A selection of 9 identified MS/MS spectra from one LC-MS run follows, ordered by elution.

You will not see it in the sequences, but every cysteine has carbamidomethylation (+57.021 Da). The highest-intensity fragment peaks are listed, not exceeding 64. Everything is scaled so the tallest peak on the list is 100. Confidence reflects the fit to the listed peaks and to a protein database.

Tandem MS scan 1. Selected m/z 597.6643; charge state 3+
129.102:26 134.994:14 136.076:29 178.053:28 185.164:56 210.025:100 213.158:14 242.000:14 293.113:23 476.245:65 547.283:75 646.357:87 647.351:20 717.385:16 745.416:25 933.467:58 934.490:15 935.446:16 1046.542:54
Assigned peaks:
476.245  y6
547.283  y7
646.357  y8
745.416  y9
933.467  b10
1046.542  b11
129.102  y1-H2O
185.164  int. LV-CO
213.158  int. LV
Hits:
- EAVTHAGGPLLVVAGAGSGK: highly likely, 90%

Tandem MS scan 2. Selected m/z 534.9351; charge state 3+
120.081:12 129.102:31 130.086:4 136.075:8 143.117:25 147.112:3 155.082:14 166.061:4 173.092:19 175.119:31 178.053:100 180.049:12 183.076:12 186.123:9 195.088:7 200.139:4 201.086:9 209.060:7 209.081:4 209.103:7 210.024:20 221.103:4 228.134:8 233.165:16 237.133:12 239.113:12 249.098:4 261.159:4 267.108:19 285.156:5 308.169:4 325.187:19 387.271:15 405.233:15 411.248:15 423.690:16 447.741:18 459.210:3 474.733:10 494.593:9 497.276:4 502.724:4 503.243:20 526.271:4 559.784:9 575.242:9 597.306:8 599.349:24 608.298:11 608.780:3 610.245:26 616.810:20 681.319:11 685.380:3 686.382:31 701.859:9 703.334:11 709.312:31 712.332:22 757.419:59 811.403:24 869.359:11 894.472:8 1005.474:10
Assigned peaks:
175.119  y1
387.271  y3
599.349  y5
686.382  y6
757.419  y7
894.472  y8
447.741  y8 2+
497.276  y9 2+
267.108  b2
610.245  b5
709.312  b6
423.690  b7 2+
459.210  b8 2+
502.724  b9 2+
249.098  b2-H2O
239.113  a2
681.319  a6
308.169  int. VHA
Hits:
- HELDDVHASPDLVR: almost certain, 99%

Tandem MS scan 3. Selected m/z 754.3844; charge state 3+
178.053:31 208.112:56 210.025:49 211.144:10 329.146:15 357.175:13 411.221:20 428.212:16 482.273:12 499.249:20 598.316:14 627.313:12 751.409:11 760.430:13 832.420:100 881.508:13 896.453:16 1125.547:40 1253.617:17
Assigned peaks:
896.453  y8
1253.617  y13
627.313  y13 2+
832.420  y17 2+
329.146  b4
428.212  b5
499.249  b6
598.316  b7
211.144  int. PL
357.175  int. AGEV
411.221  int. PLAE
Hits:
- AAGEVAVPLAEGAGTAAEVDAHVR: highly likely, 90%

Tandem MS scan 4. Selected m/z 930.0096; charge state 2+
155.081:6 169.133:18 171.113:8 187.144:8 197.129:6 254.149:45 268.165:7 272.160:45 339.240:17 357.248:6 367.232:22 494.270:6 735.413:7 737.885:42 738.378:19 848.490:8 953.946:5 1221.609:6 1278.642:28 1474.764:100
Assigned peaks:
494.270  y4
735.413  y7
848.490  y8
1221.609  y12
1278.642  y13
1474.764  y15
737.885  y15 2+
171.113  b2
272.160  b3
254.149  b3-H2O
367.232  b4-H2O
169.133  int. PV-CO
197.129  int. PV
Hits:
- VATIPVGGSNDLGALGYVR: highly likely, 90%

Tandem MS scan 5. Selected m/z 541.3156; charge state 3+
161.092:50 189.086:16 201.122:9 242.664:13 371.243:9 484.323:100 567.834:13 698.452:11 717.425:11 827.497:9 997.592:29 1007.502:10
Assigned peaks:
484.323  y4
242.664  y4 2+
698.452  y6
827.497  y7
997.592  y9
567.834  y10 2+
717.425  y13 2+
189.086  b2
161.092  a2
201.122  int. SL
Hits:
- TSSLVHGLETLPVRL: highly likely, 90%

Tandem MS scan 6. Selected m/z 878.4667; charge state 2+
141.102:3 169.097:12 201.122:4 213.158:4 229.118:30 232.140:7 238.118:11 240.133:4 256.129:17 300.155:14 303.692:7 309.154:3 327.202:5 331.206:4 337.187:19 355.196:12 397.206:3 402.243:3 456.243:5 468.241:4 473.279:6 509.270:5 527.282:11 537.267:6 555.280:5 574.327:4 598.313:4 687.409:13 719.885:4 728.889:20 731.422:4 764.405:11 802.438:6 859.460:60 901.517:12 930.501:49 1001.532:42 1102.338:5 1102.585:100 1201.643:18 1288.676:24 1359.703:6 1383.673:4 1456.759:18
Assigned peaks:
232.140  y2
331.206  y3
402.243  y4
473.279  y5
574.327  y6
687.409  y7
802.438  y8
859.460  y9
930.501  y10
1001.532  y11
1102.585  y12
1201.643  y13
1288.676  y14
1359.703  y15
1456.759  y16
728.889  y16 2+
764.405  y17 2+
229.118  b2
300.155  b3
397.206  b4
468.241  b5
555.280  b6
719.885  y16-H2O 2+
537.267  b6-H2O
201.122  a2
527.282  a6
141.102  int. AP-CO
169.097  int. AP
238.118  int. PAS-H2O
240.133  int. APA
256.129  int. PAS
355.196  int. PASV
456.243  int. PASVT
Hits:
- VEAPASVTAAGDLTAAVGR: almost certain, 99%

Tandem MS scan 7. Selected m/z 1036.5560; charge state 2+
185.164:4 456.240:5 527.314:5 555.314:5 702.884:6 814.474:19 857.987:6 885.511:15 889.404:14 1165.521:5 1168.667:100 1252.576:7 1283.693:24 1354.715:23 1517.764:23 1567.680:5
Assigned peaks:
814.474  y8
885.511  y9
1168.667  y12
1283.693  y13
1354.715  y14
456.240  b5
555.314  b6
527.314  y11-H2O 2+
185.164  a2
Hits:
- VLEGGVYADPSVAPVLATGTR: highly likely, 90%

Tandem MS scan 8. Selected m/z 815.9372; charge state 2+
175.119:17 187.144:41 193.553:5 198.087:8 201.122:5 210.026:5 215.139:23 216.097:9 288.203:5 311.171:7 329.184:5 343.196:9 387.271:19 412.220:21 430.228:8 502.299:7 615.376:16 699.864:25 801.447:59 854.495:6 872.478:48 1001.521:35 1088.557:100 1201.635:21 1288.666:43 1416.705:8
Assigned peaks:
175.119  y1
288.203  y2
387.271  y3
502.299  y4
615.376  y5
801.447  y7
872.478  y8
1001.521  y9
1088.557  y10
1201.635  y11
1288.666  y12
1416.705  y13
215.139  b2
343.196  b3
430.228  b4
699.864  y13-H2O 2+
412.220  b4-H2O
187.144  a2
198.087  int. QS-H2O
201.122  int. SL
216.097  int. QS
311.171  int. LQS-H2O
329.184  int. LQS
Hits:
- TLQSLSEAGEIDVLR: almost certain, 99%

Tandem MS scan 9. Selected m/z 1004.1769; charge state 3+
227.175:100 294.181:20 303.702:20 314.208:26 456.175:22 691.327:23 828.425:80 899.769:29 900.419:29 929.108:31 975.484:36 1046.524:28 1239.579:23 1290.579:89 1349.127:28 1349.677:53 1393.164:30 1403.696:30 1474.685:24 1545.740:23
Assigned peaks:
294.181  y2
828.425  y7
975.484  y8
1046.524  y9
1290.579  y11
1403.696  y12
1545.740  y14
899.769  y26 3+
227.175  b2
314.208  b3
Hits:
- ILSPEGGDKPTGELAAAIDEAFGSFDKFK: highly likely, 90%

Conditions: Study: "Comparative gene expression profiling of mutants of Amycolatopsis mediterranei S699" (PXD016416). The sample originates from Amycolatopsis mediterranei S699. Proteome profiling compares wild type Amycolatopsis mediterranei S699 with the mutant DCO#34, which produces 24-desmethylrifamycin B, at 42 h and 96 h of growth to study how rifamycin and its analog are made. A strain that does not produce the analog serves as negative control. Sample conditions: material: cells. For digestion, trypsin was used. Measured on Q Exactive.